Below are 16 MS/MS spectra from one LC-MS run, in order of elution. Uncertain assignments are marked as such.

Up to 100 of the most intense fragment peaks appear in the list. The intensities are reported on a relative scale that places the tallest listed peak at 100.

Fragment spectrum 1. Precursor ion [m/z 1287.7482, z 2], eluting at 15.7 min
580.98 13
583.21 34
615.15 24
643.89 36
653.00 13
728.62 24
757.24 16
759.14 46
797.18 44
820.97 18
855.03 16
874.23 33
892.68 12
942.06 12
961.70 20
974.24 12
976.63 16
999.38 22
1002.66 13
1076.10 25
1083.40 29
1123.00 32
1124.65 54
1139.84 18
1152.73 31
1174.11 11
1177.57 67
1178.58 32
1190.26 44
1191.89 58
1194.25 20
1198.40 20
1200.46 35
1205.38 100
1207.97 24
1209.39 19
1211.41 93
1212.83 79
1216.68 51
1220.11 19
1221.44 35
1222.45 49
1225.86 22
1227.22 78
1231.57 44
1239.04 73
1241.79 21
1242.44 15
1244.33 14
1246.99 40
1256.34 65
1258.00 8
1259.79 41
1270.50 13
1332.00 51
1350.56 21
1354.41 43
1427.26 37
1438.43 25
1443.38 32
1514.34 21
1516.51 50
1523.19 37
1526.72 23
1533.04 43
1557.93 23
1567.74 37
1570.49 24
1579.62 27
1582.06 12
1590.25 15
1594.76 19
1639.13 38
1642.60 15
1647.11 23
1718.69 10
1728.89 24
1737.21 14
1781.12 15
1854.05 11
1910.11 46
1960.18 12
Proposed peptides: unassigned

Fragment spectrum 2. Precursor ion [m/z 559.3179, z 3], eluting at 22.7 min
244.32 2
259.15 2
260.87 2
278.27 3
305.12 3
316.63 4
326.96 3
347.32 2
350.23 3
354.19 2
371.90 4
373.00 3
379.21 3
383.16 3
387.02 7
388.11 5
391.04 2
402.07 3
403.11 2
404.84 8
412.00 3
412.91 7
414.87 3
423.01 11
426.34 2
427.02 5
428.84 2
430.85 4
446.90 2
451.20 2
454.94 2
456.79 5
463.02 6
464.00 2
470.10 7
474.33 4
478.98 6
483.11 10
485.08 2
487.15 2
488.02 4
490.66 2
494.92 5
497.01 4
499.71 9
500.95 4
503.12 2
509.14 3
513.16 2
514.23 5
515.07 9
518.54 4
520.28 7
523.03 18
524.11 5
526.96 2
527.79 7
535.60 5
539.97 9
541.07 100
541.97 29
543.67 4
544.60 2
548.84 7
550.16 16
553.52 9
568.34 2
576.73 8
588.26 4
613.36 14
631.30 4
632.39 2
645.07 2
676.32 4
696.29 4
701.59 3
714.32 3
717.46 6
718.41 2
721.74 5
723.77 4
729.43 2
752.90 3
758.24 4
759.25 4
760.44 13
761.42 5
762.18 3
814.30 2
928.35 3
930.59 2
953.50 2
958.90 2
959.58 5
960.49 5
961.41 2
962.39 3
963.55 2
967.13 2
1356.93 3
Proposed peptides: no peptide assigned

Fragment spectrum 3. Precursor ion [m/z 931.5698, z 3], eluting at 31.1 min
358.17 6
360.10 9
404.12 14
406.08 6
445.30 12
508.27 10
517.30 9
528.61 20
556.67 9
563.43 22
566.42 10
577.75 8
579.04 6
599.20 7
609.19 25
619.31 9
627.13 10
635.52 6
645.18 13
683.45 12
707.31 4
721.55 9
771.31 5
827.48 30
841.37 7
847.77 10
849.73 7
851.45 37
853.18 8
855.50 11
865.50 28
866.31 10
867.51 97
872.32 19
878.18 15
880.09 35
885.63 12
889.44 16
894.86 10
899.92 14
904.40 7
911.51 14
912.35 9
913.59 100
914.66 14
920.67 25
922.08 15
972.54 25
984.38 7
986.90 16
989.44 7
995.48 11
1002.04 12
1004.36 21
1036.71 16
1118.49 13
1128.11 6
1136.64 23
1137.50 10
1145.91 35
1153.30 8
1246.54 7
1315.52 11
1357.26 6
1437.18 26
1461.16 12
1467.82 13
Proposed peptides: none found

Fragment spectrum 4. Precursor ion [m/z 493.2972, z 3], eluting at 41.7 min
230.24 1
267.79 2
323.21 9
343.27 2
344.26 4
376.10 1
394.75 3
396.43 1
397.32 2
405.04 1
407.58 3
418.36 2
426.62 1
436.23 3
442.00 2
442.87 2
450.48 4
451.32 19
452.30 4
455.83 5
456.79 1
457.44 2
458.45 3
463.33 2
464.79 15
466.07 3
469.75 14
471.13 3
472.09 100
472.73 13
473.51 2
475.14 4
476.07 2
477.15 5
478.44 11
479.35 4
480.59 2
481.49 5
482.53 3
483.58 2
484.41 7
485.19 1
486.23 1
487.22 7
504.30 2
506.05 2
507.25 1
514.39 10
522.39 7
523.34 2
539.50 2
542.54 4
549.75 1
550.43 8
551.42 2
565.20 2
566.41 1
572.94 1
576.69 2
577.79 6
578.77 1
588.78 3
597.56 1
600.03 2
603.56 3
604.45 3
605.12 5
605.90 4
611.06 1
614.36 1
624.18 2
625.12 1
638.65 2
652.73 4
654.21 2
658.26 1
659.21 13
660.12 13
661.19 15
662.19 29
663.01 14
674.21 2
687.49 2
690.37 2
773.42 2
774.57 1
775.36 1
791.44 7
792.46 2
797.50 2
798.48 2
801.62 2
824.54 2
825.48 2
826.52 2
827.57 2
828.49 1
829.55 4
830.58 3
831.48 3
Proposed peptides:
* [TMTpro]-AGAWTHVK[TMTpro] (confidence 90%)
Modified residues: a TMTpro tag on the N-terminus and a TMTpro tag on K8
Matched intensity: 14%
Order taken from the database: A1-W4
Peaks accounted for: y4^2 394.75, y1 451.32, y1 isotope 452.30, b6^2 464.79, b7^2 or y6-H2O^2 514.39, y2 550.43, y2 isotope 551.42, b5 791.44, b5 isotope 792.46

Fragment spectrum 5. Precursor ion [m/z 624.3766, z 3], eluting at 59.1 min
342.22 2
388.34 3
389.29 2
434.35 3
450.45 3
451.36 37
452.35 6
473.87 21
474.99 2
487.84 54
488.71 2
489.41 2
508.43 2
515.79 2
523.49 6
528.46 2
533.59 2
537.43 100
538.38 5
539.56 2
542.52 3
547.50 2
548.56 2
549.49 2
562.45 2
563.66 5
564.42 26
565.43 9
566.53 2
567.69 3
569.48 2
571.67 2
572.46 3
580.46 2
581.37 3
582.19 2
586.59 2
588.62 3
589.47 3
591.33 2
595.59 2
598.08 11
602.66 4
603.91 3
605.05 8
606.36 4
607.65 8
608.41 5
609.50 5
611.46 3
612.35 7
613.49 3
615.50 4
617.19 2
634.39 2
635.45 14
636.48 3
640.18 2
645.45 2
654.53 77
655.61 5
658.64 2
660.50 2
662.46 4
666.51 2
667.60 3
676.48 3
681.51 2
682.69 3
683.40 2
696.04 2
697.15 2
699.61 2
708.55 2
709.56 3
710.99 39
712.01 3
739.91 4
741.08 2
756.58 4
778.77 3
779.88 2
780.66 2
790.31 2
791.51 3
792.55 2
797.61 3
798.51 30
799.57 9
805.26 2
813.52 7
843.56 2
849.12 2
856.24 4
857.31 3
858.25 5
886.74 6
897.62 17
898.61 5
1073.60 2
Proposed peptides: not identified

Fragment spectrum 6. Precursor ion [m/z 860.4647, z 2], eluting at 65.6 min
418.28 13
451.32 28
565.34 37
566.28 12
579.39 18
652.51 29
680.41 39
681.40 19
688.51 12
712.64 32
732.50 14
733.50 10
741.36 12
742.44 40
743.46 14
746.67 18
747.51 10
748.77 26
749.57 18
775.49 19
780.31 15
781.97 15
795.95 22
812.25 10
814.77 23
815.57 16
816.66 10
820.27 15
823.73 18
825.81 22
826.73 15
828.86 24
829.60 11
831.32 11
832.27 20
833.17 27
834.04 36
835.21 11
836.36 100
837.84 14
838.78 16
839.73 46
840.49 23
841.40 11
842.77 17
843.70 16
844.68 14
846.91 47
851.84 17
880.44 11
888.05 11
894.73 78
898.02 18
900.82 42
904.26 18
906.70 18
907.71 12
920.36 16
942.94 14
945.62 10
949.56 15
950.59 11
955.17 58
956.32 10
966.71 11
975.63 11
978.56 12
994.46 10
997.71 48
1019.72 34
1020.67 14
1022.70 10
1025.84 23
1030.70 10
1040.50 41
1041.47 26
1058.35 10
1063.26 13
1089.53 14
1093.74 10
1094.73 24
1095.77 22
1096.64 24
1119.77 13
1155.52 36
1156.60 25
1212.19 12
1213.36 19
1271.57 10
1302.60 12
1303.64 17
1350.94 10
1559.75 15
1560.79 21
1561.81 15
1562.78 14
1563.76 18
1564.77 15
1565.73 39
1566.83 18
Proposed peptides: unknown

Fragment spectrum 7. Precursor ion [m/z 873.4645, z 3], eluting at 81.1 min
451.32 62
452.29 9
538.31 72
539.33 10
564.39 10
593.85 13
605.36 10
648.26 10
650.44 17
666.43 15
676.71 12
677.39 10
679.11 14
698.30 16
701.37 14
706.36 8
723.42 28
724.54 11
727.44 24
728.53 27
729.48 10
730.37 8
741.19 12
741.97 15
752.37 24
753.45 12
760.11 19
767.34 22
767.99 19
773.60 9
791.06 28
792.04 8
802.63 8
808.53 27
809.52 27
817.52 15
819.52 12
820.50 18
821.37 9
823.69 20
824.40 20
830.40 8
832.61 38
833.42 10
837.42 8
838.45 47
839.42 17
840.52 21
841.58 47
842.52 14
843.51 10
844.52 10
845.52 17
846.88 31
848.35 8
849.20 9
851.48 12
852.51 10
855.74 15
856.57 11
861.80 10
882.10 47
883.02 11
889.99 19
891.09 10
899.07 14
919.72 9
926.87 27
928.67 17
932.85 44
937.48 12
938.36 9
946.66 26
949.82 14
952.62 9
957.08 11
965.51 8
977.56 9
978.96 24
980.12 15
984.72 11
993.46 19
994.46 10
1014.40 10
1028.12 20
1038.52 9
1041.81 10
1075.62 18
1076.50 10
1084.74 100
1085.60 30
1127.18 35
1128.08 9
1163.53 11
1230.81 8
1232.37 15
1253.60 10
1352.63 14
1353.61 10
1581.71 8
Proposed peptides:
* [TMTpro]-NWFGPSPYVEVTVDGQSK[TMTpro] (confidence 99%)
Modified residues: a TMTpro tag on the N-terminus and a TMTpro tag on K18
Matched intensity: 38%
Order taken from the database: N1-W2, G4-S6, P7-Y8, E10-V11
Peaks accounted for: y1 451.32, y1 isotope 452.29, y2 538.31, y2 isotope 539.33, b2 605.36, y3 666.43, y4-NH3 706.36, y4 723.42, y4 isotope 724.54, b3 752.37, b3 isotope 753.45, b11^2 791.06, b12-H2O^2 832.61, y5 838.45, y5 isotope 839.42, b12^2 841.58, b13-H2O^2 882.10, y6 937.48, a6 965.51, b6 993.46, b6 isotope 994.46, y7 1038.52, b17^2 1084.74, b8 1253.60, b9 1352.63, b9 isotope 1353.61

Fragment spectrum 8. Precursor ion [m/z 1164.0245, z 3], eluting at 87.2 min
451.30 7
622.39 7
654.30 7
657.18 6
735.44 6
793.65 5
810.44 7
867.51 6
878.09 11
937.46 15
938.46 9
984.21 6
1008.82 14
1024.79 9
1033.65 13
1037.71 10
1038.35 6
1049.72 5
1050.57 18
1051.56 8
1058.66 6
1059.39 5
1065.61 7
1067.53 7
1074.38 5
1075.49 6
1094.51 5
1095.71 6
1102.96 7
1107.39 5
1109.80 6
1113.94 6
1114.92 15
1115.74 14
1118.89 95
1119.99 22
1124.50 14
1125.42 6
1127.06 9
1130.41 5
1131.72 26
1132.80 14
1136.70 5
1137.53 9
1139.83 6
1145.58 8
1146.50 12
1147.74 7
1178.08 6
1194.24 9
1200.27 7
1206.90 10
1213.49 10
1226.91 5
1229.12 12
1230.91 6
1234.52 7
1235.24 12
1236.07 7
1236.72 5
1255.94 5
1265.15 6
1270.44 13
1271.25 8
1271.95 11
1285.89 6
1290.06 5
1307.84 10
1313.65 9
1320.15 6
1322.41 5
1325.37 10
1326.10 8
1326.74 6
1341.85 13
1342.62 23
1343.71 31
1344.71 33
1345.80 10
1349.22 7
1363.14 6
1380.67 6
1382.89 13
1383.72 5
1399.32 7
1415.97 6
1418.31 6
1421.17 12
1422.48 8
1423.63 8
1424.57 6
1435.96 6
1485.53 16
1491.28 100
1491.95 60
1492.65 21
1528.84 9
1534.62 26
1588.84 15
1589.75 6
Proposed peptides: not identified

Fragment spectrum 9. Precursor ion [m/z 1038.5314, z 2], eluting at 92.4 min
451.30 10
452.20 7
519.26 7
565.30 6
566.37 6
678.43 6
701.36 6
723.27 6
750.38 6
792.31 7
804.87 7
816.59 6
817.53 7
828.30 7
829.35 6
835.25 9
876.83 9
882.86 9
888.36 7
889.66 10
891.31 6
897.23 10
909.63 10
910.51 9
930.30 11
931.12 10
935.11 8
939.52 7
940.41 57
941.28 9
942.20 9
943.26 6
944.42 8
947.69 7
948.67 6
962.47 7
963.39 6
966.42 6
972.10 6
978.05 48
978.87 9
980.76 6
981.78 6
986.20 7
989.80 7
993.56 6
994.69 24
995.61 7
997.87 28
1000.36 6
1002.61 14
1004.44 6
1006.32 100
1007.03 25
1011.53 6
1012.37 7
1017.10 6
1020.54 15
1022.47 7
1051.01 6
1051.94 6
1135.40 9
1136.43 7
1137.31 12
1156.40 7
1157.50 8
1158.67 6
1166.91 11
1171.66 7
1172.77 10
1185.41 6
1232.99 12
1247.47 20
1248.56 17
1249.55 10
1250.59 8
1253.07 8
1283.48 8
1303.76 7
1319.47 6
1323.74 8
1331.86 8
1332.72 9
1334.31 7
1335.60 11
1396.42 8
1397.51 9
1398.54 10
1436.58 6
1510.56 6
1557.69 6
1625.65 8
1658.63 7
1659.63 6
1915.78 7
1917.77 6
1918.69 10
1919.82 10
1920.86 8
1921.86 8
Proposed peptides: no confident match

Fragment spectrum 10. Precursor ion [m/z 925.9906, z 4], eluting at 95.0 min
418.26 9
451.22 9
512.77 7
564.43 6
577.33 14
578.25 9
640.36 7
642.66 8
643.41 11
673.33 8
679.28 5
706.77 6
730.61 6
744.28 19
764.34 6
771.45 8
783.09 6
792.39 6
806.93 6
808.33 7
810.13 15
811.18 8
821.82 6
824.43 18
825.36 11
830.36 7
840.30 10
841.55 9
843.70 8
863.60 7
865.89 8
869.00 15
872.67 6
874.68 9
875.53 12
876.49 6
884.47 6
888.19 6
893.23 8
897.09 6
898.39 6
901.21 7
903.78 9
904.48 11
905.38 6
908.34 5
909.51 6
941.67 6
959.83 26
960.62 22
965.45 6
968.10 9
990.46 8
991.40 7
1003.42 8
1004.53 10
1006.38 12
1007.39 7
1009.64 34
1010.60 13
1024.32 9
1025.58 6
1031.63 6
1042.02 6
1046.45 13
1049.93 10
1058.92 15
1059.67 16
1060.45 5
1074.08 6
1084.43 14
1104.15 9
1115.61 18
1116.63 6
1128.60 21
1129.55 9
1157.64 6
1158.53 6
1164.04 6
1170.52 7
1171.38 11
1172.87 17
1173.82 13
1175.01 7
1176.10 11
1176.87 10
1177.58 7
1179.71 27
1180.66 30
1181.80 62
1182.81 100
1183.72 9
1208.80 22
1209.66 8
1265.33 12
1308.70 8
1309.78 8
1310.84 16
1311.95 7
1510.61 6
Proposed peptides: no reliable match

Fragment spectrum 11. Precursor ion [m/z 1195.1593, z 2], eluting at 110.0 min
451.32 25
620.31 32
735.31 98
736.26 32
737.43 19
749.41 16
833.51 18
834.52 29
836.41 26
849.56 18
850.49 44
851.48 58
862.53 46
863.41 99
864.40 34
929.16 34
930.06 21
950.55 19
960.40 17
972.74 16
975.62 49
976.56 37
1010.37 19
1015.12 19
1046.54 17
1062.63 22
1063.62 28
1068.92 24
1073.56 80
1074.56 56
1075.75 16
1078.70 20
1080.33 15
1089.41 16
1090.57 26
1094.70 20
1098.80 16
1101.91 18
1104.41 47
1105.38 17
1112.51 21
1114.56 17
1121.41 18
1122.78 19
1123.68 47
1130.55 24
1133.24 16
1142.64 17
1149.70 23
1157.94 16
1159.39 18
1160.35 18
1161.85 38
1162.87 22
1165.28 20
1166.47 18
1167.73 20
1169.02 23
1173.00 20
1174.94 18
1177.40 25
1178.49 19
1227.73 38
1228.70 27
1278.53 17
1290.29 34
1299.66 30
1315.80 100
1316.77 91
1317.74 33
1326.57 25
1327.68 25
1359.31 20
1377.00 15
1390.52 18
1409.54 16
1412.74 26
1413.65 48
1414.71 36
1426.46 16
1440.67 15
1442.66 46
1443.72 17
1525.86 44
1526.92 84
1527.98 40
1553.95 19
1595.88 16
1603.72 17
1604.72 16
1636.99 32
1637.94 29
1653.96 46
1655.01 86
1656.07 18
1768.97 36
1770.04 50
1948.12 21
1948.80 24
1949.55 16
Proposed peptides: not identified

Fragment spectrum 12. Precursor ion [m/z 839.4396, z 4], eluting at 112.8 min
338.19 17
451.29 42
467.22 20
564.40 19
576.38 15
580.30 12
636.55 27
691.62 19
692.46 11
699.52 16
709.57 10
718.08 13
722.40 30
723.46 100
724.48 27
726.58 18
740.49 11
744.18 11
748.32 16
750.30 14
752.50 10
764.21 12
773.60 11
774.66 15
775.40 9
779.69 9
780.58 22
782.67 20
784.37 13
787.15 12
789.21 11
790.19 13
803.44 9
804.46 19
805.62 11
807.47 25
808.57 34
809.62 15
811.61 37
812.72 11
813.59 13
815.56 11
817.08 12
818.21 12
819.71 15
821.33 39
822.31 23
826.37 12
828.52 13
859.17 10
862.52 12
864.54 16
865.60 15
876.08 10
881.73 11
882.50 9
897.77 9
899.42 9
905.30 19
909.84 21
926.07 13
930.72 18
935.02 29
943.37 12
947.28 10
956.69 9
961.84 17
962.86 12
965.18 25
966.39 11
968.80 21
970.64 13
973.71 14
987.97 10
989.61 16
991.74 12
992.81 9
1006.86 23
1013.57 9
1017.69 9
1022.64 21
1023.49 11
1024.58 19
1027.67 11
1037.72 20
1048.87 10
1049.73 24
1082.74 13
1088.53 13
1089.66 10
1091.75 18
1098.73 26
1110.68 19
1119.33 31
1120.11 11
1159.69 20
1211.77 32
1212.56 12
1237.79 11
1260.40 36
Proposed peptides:
* [TMTpro]-GTLFLPPEPGPFPGIVDM[Oxidation]FGTGGGLLEYR (confidence 95%)
Modified residues: a TMTpro tag on the N-terminus and oxidation on M18
Matched intensity: 25%
Order taken from the database: G1-L3, P7-E8, P9-F12, P13-F19, G20-T21, G23-L25, Y28-R29
Peaks accounted for: y2 338.19, y3 467.22, b3 576.38, y4 580.30, b4 723.46, b4 isotope 724.48, y7 807.47, a5 808.57, y8 864.54, y17^2 899.42, y10 1022.64, y10 isotope 1023.49, y21^2 1098.73, b8 1159.69, y23^2 1211.77, y24^2 1260.40

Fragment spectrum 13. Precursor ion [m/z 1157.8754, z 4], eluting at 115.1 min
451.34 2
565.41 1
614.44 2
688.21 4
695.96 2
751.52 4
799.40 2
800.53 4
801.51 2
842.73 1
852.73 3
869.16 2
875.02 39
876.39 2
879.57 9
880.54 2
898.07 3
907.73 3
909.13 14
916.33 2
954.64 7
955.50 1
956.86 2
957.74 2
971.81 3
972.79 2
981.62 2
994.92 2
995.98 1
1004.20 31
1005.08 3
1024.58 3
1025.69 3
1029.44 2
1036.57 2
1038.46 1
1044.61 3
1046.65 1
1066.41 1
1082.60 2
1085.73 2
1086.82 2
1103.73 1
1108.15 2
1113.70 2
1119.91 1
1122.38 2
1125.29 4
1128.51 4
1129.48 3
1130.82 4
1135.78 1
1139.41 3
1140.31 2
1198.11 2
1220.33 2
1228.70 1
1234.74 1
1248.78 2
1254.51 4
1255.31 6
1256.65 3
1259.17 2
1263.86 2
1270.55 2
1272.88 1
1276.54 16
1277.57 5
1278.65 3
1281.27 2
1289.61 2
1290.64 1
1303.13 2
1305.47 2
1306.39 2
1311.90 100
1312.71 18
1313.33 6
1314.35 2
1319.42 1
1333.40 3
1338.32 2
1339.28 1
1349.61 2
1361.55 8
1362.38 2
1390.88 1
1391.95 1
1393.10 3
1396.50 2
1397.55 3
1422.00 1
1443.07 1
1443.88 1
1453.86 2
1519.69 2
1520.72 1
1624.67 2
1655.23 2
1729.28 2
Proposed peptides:
* [TMTpro]-LFSVQPDSVLEDC[Carbamidomethyl]LVPPDSEIVFPLDIGVVGHVAQTK[TMTpro] (confidence 90%)
Modified residues: a TMTpro tag on the N-terminus, carbamidomethylation on C13 and a TMTpro tag on K37
Matched intensity: 43%
Order taken from the database: L1-Q5, P6-L14, P16-V30, G31-K37
Peaks accounted for: y22^3 875.02, b5 879.57, b5 isotope 880.54, b15^2 1004.20, y7 1044.61, y22^2 1311.90, y23^2 1361.55

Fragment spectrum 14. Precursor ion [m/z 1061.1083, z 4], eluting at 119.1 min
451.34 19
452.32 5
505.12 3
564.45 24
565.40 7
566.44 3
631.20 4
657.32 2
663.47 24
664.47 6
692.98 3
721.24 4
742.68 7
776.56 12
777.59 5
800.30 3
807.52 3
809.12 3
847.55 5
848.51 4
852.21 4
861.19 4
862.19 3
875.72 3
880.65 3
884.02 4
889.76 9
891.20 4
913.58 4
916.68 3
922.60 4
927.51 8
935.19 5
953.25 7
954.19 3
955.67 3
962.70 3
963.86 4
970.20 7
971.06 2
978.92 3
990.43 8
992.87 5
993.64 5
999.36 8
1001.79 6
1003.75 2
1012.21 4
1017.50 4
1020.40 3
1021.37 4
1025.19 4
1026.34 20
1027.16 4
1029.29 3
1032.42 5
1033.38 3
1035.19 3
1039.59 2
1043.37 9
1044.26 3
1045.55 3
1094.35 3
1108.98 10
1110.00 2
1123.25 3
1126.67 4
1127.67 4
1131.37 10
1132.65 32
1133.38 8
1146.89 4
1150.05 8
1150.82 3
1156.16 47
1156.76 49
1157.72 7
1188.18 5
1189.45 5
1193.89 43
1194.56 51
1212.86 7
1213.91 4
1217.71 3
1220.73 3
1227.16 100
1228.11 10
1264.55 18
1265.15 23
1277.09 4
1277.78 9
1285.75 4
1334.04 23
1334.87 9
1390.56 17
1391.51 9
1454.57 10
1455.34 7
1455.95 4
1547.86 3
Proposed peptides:
* [TMTpro]-VADNLAIQLAAVTEDK[TMTpro]YEILQSVDDAAIVIK[TMTpro] (confidence 98%)
Modified residues: a TMTpro tag on the N-terminus, a TMTpro tag on K16 and a TMTpro tag on K31
Matched intensity: 21%
Order taken from the database: V1-E14, D15-K16, Y17-I19, S22-A26
Peaks accounted for: y1 451.34, y1 isotope 452.32, y2 564.45, y2 isotope 565.40, y3 663.47, y3 isotope 664.47, y4 776.56, y4 isotope 777.59, y5 847.55, b16^2 1131.37, y17^2 1265.15, b19^2 1334.04, b20^2 1390.56, b21^2 1454.57

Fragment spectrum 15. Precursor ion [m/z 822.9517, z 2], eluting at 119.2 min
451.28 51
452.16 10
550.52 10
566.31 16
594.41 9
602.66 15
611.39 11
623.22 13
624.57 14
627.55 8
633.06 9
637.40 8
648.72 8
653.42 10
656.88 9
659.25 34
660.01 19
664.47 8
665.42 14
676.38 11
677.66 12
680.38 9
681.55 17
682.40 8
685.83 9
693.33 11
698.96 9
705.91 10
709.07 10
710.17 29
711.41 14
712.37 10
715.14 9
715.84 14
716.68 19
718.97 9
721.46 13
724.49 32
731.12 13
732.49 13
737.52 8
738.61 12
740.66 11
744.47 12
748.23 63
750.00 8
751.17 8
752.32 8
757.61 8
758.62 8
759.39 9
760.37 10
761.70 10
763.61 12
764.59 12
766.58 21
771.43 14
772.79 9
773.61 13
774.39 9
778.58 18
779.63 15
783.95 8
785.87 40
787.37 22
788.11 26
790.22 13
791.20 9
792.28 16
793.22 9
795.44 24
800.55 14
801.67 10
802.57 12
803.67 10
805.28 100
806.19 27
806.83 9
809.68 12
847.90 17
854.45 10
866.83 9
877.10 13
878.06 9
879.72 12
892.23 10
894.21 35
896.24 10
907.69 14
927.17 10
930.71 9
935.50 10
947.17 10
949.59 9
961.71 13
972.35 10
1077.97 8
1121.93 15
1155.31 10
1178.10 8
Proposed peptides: none found

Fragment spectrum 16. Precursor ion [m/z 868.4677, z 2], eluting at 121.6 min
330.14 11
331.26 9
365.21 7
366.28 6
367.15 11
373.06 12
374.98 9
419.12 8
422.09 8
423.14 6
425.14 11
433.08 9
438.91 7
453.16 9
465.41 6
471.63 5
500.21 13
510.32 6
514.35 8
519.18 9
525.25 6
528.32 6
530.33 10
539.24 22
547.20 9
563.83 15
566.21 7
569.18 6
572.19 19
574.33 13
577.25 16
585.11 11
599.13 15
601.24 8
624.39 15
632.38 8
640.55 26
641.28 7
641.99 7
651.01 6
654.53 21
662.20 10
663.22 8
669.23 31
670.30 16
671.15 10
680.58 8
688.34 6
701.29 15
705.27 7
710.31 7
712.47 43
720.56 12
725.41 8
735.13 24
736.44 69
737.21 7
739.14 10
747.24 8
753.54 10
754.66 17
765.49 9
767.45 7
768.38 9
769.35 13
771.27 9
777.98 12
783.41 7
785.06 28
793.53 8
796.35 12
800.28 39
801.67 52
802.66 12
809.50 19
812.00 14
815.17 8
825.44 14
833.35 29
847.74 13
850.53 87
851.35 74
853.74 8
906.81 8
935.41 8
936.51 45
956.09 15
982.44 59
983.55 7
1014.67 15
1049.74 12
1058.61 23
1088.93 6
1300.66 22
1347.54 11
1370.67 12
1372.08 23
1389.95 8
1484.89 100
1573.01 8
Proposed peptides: no reliable match

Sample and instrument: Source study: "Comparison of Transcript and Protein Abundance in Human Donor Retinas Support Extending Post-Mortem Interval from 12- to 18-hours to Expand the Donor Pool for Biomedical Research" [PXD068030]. Organism of origin: Homo sapiens. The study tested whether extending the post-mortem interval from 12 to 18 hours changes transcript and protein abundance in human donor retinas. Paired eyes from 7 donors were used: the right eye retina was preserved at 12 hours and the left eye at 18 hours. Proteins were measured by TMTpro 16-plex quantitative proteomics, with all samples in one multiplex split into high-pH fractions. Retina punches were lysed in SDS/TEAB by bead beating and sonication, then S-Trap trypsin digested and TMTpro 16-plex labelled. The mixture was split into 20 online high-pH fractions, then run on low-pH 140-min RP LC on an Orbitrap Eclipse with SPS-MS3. Sample details: material: retina (macular punch inferior to fovea); mixed in multiplex: post-mortem interval 12 h and 18 h, 7 donors; fraction: high pH fraction 31% acetonitrile. Digest: trypsin. Instrument: Orbitrap Eclipse, CID. Fragments were measured at unit resolution, so match them within 0.5 m/z.